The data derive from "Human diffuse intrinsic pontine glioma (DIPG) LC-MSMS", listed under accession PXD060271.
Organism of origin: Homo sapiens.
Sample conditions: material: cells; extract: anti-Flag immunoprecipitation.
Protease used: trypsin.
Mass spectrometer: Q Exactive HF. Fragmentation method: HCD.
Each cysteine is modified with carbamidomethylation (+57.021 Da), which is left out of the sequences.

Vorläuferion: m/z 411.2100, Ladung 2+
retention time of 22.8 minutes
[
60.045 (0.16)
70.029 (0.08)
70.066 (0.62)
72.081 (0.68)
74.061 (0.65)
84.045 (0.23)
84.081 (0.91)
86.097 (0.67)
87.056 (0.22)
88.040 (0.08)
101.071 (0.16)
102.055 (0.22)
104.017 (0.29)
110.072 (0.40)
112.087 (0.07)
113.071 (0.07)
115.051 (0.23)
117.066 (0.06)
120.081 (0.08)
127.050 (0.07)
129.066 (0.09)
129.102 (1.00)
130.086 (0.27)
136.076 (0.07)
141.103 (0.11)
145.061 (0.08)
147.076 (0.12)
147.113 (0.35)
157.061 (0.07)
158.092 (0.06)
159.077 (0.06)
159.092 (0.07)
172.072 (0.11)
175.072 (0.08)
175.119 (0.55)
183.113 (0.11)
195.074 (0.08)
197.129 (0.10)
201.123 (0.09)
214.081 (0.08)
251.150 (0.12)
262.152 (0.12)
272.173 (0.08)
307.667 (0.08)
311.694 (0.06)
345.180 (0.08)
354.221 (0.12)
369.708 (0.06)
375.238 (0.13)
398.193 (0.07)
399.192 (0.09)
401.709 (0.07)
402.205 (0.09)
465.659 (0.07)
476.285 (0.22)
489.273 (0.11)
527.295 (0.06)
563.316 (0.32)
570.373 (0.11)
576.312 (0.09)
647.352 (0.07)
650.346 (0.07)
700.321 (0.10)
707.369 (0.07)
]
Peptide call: GGGSSTLSR
Estimated probability: 99%
Competing matches: none
PTMs: none; Monoisotopic mass: 820.4039 Da; Backbone bonds with an ion: 7 of 8; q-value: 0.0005; From protein: Unconventional myosin-X (MYO10, Q9HD67); Species: Homo sapiens; Order taken from the database: none
Fragment ions: 86.097 -> imm. L/I | 74.061 -> imm. T | 175.119 -> y(1) | 563.316 -> y(5) | 115.051 -> b(2) | 87.056 -> a(2) | 476.285 -> y(4) | 60.045 -> imm. S | 375.238 -> y(3) | 262.152 -> y(2) | 172.072 -> b(3) | 402.205 -> precursor-H2O 2+ | 345.180 -> y(7)-H2O 2+ | 707.369 -> y(7) | 112.087 -> imm. R-NH3 | 650.346 -> y(6) | 158.092 -> y(1)-NH3